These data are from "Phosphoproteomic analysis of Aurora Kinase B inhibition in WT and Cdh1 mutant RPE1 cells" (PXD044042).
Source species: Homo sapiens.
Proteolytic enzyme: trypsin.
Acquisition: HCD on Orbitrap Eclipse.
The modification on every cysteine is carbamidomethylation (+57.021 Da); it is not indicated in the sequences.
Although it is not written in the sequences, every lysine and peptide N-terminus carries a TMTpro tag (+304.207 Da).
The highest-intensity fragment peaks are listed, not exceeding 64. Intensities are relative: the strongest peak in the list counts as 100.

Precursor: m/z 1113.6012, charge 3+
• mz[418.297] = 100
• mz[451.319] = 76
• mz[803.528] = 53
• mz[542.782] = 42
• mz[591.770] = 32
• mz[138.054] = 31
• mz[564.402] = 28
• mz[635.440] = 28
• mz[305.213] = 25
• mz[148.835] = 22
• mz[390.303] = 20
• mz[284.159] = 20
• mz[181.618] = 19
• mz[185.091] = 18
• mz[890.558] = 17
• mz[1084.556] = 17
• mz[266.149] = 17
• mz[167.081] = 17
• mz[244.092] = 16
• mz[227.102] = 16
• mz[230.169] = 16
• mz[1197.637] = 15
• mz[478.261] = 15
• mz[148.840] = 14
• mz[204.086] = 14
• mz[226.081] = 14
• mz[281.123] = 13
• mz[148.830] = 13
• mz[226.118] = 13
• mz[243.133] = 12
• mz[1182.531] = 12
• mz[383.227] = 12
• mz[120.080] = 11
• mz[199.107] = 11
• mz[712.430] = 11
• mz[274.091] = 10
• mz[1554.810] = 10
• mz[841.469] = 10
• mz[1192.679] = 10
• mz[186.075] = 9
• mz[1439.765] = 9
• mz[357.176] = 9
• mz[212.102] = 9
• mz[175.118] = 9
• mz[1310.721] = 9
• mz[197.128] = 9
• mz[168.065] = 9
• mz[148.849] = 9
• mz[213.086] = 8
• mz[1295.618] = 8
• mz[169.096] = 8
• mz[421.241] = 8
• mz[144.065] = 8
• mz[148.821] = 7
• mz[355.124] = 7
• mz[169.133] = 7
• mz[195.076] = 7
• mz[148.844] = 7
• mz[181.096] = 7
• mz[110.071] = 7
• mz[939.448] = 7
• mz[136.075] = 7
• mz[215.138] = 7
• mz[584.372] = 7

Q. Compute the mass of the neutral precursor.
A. A neutral mass of 3337.782 Da follows from (m/z − 1.00728) × 3.

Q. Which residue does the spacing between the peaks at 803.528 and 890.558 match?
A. The two peaks differ by 87.030; this matches serine (S), residue mass 87.032.

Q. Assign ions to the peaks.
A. 451.319 y1 +K; 564.402 y2 +L; 635.440 y3 +A; 803.528 y5 +PA; 890.558 y6 +S; 1192.679 y9 +STN; 418.297 b1 +L; 939.448 b5; 1182.531 b7 +NE; 1295.618 b8 +L; 584.372 b3-H3PO4; 712.430 b4-H3PO4; 841.469 b5-H3PO4; 1084.556 b7-H3PO4; 1197.637 b8-H3PO4; 1310.721 b9-H3PO4; 1439.765 b10-H3PO4; 390.303 a1; 167.081 int PS-H2O; 169.096 int PA; 185.091 int PS; 212.102 int NP; 215.138 int EL-CO; 226.081 int EN-H2O; 243.133 int EL; 244.092 int EN; 266.149 int PSV-H2O; 284.159 int PSV; 357.176 int NEL; 383.227 int PSVV; 305.213 tag ion

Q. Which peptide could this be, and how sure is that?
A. LPS(+79.97)QENELLENPSVVLSTNSPAALK (0.99)

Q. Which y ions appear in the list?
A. y1, y2, y3, y5, y6 and y9.

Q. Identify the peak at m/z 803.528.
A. You are looking at y5 at m/z 803.528, which corresponds to the last 5 residues (PAALK), charge 1+.

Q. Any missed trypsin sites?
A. Missed sites: 0.

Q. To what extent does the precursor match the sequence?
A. Using the theoretical m/z of 1113.5962, one obtains an error of +4.5 ppm.